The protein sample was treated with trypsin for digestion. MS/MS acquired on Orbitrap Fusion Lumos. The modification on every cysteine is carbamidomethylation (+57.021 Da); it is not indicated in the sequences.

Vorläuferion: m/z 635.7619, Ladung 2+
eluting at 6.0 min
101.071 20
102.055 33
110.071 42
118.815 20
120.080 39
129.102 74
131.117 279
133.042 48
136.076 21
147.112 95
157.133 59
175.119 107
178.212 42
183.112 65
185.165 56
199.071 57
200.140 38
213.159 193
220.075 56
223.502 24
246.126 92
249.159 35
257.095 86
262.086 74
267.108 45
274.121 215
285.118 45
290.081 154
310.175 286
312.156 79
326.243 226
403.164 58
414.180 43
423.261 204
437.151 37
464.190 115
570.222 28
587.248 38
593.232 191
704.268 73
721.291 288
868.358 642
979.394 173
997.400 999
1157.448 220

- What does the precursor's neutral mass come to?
  Neutral mass = 2 × (m/z − 1.00728) = 1269.509 Da.

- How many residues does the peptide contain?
  9 residues.

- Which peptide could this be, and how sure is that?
  LCEFQECER 0.99

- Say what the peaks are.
  175.119 y1 +R | 464.190 y3 +CE | 593.232 y4 +E | 721.291 y5 +Q | 868.358 y6 +F | 997.400 y7 +E | 274.121 b2 +LC | 403.164 b3 +E | 704.268 y5-NH3 | 979.394 y7-H2O | 246.126 a2 | 262.086 internal-CE-CO | 290.081 internal-CE | 437.151 internal-CEF | 101.071 imm. Q | 102.055 imm. E | 120.080 imm. F | 133.042 imm. C(cam)

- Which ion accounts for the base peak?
  The ion observed at m/z 997.400 is y7. It represents the last 7 residues (EFQECER), charge 1+.

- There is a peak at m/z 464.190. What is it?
  m/z 464.190: y3, the last 3 residues (CER), charge 1+.

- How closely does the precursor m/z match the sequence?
  That is an error of -2.0 ppm, since the calculated m/z is 635.7632.

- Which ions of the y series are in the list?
  y1, y3, y4, y5, y6 and y7.